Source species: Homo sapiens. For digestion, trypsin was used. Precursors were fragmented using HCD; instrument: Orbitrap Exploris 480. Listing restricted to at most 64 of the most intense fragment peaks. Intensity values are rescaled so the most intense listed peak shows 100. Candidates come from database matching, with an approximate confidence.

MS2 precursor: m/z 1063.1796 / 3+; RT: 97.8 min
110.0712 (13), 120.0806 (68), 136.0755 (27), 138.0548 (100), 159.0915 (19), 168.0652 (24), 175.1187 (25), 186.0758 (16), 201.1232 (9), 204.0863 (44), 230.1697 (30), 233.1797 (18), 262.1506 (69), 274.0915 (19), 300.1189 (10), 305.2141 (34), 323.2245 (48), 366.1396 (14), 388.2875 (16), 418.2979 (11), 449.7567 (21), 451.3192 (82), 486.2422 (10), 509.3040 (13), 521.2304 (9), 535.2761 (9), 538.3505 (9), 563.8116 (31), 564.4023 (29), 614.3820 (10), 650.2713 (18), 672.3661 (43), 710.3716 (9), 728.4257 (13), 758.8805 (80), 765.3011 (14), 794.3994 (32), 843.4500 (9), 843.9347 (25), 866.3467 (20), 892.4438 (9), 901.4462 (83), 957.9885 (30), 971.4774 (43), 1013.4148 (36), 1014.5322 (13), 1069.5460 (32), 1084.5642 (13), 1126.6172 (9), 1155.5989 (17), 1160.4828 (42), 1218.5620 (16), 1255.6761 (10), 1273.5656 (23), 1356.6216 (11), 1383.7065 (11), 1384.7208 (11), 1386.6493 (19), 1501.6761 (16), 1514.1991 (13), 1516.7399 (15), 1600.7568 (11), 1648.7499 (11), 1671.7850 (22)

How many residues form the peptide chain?
26 amino acid residues.

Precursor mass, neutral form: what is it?
3186.517 Da, which is the difference m/z − 1.00728 multiplied by 3.

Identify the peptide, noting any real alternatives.
[TMTpro]-QRPPDLDTSSN[Deamidated]AVDLLFFTDESGDSR
Reliability: secure, 98%
Alternative assignments: n/a

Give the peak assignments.
b14++ (901.4462), b11++ (758.8805), y2 (262.1506), Imm-F (120.0806), y10 (1160.4828), y9 (1013.4148), cleaved tag (305.2141), b12++ (794.3994), b7++ (563.8116), b15++ (957.9885), b13++ (843.9347), y1 (175.1187), y11 (1273.5656), y15 (1671.7850), b5++ (449.7567), y8 (866.3467), y12 (1386.6493), y6 (650.2713), y13 (1501.6761), y7 (765.3011), b16++ (1014.5322), y14 (1600.7568), b10-H2O 13C (1384.7208), b10-H2O (1383.7065), y5 (521.2304), b7 (1126.6172), b14-H2O++ (892.4438)

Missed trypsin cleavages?
None present.

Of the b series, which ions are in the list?
b5, b7, b11, b12, b13, b14, b15 and b16.